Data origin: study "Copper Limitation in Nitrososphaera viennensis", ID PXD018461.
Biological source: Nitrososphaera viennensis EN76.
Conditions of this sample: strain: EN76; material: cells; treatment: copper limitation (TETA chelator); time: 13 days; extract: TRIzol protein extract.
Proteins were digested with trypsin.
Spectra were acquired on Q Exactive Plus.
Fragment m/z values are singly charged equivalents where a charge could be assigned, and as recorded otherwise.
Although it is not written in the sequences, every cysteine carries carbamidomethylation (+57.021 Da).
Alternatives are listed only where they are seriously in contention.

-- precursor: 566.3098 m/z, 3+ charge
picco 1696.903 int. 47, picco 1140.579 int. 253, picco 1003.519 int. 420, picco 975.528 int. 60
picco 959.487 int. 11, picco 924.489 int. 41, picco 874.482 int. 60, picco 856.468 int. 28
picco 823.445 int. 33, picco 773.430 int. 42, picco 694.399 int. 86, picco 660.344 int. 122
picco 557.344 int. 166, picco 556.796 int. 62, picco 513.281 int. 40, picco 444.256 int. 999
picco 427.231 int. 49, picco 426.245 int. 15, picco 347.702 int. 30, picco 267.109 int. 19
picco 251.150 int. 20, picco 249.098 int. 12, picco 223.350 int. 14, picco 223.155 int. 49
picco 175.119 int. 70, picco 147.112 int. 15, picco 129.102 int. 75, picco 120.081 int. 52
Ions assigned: 175.119 -> y1 +R, 444.256 -> y4 +PTA, 557.344 -> y5 +I, 694.399 -> y6 +H, 347.702 -> y6++, 823.445 -> y7 +E, 924.489 -> y8 +T, 513.281 -> b4, 660.344 -> b5 +F, 773.430 -> b6 +L, 874.482 -> b7 +T, 1003.519 -> b8 +E, 1140.579 -> b9 +H, 426.245 -> y4-H2O, 427.231 -> y4-NH3, 856.468 -> b7-H2O, 975.528 -> a8, 1696.903 -> p, 223.155 -> internal HI-CO, 249.098 -> internal EH-H2O, 251.150 -> internal HI, 267.109 -> internal EH, 120.081 -> imm. F
Candidates, best first:
- ERLNFLTEHIPTAR, probability 0.99
PTMs: none; Calculated mass: 1695.9057 Da; Intensity explained: 94%; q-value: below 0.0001; Source protein: Putative rhodanese sulfurtransferase (NVIE_025130, A0A060HUL3); Location: 201-214